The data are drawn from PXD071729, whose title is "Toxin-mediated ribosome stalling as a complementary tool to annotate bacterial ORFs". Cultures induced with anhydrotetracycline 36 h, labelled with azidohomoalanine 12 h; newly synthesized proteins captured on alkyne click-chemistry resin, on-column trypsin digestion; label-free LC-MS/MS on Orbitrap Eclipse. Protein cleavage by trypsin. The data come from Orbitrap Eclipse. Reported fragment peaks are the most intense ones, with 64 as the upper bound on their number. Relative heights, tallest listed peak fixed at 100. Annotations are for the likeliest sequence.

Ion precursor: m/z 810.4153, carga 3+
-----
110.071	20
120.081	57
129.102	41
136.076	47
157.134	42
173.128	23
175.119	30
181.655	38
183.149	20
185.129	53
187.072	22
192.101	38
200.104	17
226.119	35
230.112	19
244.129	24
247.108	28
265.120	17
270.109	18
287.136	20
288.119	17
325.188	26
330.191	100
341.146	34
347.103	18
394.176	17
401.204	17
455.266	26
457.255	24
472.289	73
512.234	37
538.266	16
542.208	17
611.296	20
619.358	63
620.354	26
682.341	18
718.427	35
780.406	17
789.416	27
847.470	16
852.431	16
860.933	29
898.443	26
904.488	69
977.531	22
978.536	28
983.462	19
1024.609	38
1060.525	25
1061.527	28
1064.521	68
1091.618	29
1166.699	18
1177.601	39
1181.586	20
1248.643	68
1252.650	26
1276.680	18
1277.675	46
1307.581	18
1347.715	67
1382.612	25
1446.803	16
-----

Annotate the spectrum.
110.071: H immonium, 120.081: F immonium, 157.134: a2, 175.119: y1, 185.129: b2, 187.072: internal GE, 270.109: internal AES-H2O, 288.119: internal AES, 347.103: internal C[Carbamidomethyl]GE, 401.204: b4, 455.266: y4-NH3, 472.289: y4, 619.358: y5, 718.427: y6, 847.470: y7, 904.488: y8, 983.462: b10, 1064.521: y9, 1177.601: y10, 1248.643: y11, 1252.650: b13, 1347.715: y12

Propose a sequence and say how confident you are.
  IAESAVMGSHVVALC[Carbamidomethyl]GEVFPVTR | 0.99